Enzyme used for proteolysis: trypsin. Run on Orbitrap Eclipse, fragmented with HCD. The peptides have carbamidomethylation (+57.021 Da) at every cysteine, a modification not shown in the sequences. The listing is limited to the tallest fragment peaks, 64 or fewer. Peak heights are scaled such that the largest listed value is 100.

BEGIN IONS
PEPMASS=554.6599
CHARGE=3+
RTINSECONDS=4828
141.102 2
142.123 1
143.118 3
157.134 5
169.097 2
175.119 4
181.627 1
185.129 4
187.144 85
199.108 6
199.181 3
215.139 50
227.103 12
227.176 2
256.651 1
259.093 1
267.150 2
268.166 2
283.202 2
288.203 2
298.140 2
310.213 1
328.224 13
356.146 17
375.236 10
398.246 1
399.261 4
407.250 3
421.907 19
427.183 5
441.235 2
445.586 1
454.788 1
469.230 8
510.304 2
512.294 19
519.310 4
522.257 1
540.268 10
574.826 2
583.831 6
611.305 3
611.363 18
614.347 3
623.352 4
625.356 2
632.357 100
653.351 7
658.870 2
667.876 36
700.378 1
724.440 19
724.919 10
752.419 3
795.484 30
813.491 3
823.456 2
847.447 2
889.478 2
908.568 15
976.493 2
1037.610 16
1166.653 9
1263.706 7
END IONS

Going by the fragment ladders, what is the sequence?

The 3+ precursor ion, m/z 554.6599, has neutral mass 1660.958 Da.

y ions read from the C-terminal end; the starting point is water plus a proton (19.018):
y1 175.119: +156.101 = R
y2 288.203: +113.084 = L/I
y3 375.236: +87.033 = S
y4 512.294: +137.058 = H
y5 611.363: +99.069 = V
y6 724.440: +113.077 = L/I
y7 795.484: +71.044 = A
y8 908.568: +113.084 = L/I
y9 1037.610: +129.042 = E
y10 1166.653: +129.043 = E
y11 1263.706: +97.053 = P
Remainder from the last y ion to MH+: 398.26 = an unread stretch

b ladder from the N-terminus, baseline proton = 1.007:
b2 215.139: +214.132 = maybe L/I + T; order not shown
b3 328.224: +113.085 = L/I
b4 399.261: +71.037 = A
b6 625.356: +226.095 = maybe E + P; order not shown

These singly charged ions give only part of the sequence: [gap 214.132]LAPEELALVHSLR. Mass does not tell L from I, so L stands for either.

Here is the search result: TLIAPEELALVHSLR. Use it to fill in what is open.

TL weighs 214.132, for the gap of 214.132.
Whole peptide: calculated 1660.951 Da, measured 1660.958.

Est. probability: 99%
Ions assigned: 141.102 [internal-AP-CO]; 157.134 [internal-IA-CO]; 169.097 [internal-AP]; 175.119 [y1]; 185.129 [internal-IA]; 187.144 [a2]; 199.108 [internal-PE-CO]; 199.181 [internal-LI-CO]; 215.139 [b2]; 227.103 [internal-PE]; 227.176 [internal-LI]; 256.651 [y4^2]; 259.093 [internal-EE]; 288.203 [y2]; 298.140 [internal-APE]; 310.213 [b3-H2O]; 328.224 [b3]; 356.146 [internal-PEE]; 375.236 [y3]; 398.246 [y7^2]; 399.261 [b4]; 427.183 [internal-APEE]; 445.586 [y12^3]; 454.788 [y8^2]; 469.230 [internal-PEEL]; 510.304 [y9-H2O^2]; 512.294 [y4]; 519.310 [y9^2]; 540.268 [internal-PEELA]; 574.826 [y10-H2O^2]; 583.831 [y10^2]; 611.363 [y5]; 623.352 [y11-H2O^2]; 625.356 [b6]; 632.357 [y11^2]; 653.351 [internal-PEELAL]; 658.870 [y12-H2O^2]; 667.876 [y12^2]; 724.440 [y6]; 795.484 [y7]; 908.568 [y8]; 1037.610 [y9]; 1166.653 [y10]; 1263.706 [y11]